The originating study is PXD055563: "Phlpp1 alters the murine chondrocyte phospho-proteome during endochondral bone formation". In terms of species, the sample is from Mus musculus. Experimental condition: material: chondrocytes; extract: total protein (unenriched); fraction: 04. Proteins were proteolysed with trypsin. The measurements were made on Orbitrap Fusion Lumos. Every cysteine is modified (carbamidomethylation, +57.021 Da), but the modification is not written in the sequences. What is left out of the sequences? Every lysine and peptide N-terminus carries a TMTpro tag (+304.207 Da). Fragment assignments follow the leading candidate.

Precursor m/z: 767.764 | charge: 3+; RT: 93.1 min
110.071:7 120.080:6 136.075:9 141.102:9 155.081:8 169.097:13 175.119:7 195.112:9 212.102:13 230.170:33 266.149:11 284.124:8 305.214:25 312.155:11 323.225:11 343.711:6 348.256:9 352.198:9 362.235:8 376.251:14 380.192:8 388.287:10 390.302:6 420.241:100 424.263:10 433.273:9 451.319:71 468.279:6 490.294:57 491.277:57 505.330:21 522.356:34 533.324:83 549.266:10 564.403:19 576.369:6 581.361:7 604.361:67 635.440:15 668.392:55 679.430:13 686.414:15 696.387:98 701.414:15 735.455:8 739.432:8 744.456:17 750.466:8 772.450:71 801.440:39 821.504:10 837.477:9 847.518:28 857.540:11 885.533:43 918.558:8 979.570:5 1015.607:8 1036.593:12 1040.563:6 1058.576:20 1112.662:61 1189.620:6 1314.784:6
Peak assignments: 451.319: y1 +K | 564.403: y2 +L | 679.430: y3 +D | 750.466: y4 +A | 847.518: y5 +P | 424.263: y5++ | 918.558: y6 +A | 1015.607: y7 +P | 1112.662: y8 +P | 362.235: b1 +G | 490.294: b2 +Q | 686.414: b4 +PV | 801.440: b5 +D | 1058.576: b8 +LSG | 1189.620: b9 +M | 1040.563: b8-H2O | 266.149: internal-PPA | 284.124: internal-PAD | 312.155: internal-PVD | 549.266: internal-PPAPAD | 305.214: whole tag
Top candidate: GQPVDLSGMPPAPADLK [99%]
Modifications: only the fixed ones
Chemical formula: C90[13C]14H171N21[15N]4O30S
Share of listed intensity explained: 32%
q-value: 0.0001
From protein: Coiled-coil and C2 domain-containing protein 1B (Cc2d1b, Q8BRN9)
Protein positions: 323-339
Measured neutral mass: 2300.270 Da
Order taken from the database: P3-V4, L6-G8